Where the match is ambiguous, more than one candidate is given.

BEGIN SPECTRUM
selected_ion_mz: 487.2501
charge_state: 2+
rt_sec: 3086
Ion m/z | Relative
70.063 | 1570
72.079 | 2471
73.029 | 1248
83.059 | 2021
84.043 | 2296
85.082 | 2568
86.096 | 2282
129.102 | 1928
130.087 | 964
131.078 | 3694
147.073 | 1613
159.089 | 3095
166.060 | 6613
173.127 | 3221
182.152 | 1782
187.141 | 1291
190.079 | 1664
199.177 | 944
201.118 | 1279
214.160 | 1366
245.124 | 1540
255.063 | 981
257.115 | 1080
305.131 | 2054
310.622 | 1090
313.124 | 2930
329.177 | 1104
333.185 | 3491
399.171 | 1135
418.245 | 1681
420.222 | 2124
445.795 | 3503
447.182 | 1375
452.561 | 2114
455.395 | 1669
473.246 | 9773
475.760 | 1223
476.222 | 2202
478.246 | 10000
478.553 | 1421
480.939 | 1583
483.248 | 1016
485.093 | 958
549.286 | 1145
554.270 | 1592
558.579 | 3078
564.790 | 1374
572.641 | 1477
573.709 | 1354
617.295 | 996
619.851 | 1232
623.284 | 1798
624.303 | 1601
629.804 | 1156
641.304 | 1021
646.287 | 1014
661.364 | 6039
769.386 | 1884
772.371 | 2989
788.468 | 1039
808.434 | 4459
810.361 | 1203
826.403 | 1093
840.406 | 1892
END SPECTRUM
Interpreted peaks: 420.222 -> y3 +SWK, 661.364 -> y5 +LQ, 808.434 -> y6 +F, 166.060 -> b1 +[Formyl]-H, 554.270 -> b4 +FLQ, 641.304 -> b5 +S, 129.102 -> y1-H2O, 130.087 -> y1-NH3, 810.361 -> b6-NH3, 478.246 -> precursor-H2O++, 84.043 -> imm. Q-NH3, 86.096 -> imm. L/I, 159.089 -> imm. W
Possible sequences: {"[Formyl]-HFLQSWK": "80%"}
Measured neutral mass: 972.486 Da

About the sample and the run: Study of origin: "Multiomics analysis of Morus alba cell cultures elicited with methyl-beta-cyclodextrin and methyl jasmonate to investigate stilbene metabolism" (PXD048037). organism=Morus alba. The sample: material: suspension culture cells; extract: total protein, phenol extraction, tryptic digest; time: 48 h. The digestion used trypsin. The instrument in this experiment was 6550 iFunnel Q-TOF LC/MS; ions were fragmented by CID.